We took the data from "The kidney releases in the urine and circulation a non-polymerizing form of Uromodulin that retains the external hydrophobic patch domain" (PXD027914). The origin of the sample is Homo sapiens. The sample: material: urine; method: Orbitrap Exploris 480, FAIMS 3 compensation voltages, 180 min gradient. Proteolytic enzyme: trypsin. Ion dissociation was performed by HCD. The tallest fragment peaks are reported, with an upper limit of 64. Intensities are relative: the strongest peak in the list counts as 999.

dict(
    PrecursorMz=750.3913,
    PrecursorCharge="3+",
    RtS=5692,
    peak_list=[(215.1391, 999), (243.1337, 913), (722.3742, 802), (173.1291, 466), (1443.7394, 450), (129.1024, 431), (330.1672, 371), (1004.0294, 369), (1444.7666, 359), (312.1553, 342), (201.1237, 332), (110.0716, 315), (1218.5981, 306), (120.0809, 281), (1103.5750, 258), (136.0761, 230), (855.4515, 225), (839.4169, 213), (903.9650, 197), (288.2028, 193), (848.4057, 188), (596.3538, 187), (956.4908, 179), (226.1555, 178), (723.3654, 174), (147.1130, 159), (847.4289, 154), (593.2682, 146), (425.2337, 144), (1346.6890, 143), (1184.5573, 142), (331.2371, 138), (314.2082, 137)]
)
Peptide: LESILSYPKDFTC(+57.02)VHQALK
Chance of being right: 0.99
Modifications: carbamidomethylation on C13 | Calculated mass: 2248.1562 Da | Mass error: -1.8 ppm | Backbone bonds with an ion: 13 of 18 | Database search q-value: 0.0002 | Protein's organism: Homo sapiens | Neutral mass: 2248.152 Da | Peptide ends: one end was not made by the enzyme | Order not shown by the fragments: L1-E2, S6-Y7, C13-V14, H15-Q16, A17-L18
Ions assigned: 147.1130 = y1; 331.2371 = y3; 596.3538 = y5; 855.4515 = y7; 956.4908 = y8; 1103.5750 = y9; 1218.5981 = y10; 1346.6890 = y11; 1443.7394 = y12; 722.3742 = y12++; 847.4289 = y14++; 903.9650 = y15++; 1004.0294 = y17++; 243.1337 = b2; 330.1672 = b3; 129.1024 = y1-H2O; 314.2082 = y3-NH3; 312.1553 = b3-H2O; 425.2337 = b4-H2O; 215.1391 = a2; 173.1291 = internal-SI-CO; 201.1237 = internal-SI; 226.1555 = internal-PK; 110.0716 = immonium H; 120.0809 = immonium F; 136.0761 = immonium Y